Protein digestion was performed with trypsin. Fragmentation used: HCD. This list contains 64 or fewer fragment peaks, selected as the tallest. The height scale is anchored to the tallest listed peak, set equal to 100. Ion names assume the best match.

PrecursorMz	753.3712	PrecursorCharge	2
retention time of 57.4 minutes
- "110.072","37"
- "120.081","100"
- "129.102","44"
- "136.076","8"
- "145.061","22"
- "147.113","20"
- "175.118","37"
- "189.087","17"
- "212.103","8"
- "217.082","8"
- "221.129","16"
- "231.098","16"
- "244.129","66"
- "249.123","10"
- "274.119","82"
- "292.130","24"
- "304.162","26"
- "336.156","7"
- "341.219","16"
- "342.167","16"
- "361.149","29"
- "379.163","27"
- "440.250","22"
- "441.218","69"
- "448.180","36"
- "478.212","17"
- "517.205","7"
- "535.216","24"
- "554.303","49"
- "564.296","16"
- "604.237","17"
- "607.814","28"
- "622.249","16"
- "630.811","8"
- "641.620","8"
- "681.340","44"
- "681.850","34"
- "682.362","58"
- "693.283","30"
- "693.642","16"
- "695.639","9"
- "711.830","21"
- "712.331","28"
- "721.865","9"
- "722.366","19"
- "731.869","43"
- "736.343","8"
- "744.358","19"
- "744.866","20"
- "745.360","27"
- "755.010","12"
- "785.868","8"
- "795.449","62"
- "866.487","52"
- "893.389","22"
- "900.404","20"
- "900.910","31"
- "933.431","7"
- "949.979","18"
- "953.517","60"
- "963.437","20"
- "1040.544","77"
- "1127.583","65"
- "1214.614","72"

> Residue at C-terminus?
Arginine [R].

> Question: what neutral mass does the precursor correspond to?
The expression (m/z − 1.00728) × 2 evaluates to 1504.728 Da.

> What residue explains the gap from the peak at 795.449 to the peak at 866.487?
The peaks are 71.038 apart, matching alanine (A) with residue mass 71.037.

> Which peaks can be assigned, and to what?
y1 +R 175.118, y2 +E 304.162, y3 +H 441.218, y4 +I 554.303, y5 +Q 682.362, y6 +L 795.449, y7 +A 866.487, y8 +S 953.517, y9 +S 1040.544, y10 +S 1127.583, y10(2+) 564.296, y11 +S 1214.614, y11(2+) 607.814, y12(2+) +F 681.340, b1 +[Carbamyl]-T 145.061, b2 +F 292.130, b3 +S 379.163, b2-H2O 274.119, b3-H2O 361.149, b4-H2O 448.180, b5-H2O 535.216, b6-H2O 622.249, b7-H2O 693.283, precursor-H2O(2+) 744.358, precursor-NH3(2+) 744.866, immonium H 110.072, immonium F 120.081

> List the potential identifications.
[Carbamyl]-TFSSSSALQIHER (confident, 99%)

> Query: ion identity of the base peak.
m/z 120.081, ion immonium F, the immonium ion of phenylalanine.

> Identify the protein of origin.
Sal-like protein 1 (SALL1, Q9NSC2), residues 1142 to 1154.

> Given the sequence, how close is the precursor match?
Since the calculated m/z is 753.3708, the error works out to +0.5 ppm.